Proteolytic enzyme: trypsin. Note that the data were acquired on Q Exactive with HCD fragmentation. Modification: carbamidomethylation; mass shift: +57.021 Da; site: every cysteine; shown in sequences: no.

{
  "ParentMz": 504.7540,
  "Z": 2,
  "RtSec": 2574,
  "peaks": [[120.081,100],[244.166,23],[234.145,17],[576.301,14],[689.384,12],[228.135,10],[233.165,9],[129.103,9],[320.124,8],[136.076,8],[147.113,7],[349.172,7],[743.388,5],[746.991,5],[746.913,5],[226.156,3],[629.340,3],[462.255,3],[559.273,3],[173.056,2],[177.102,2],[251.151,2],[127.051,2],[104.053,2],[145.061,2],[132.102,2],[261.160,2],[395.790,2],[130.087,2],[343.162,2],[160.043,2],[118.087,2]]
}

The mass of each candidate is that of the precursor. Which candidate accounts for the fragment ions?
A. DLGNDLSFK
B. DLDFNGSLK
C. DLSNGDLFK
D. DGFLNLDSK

Answer: D

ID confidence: confident, 99%
Peak annotations:
immonium F 120.08
y2+ 234.15
y5+ 576.30
y6+ 689.38
int LN 228.14
int FL-CO 233.17
y1-H2O+ 129.10
b3+ 320.12
y1+ 147.11
y3+ 349.17
y4+ 462.26
y5-NH3+ 559.27
b2+ 173.06
a2+ 145.06
int FL 261.16
y1-NH3+ 130.09
int NLD 343.16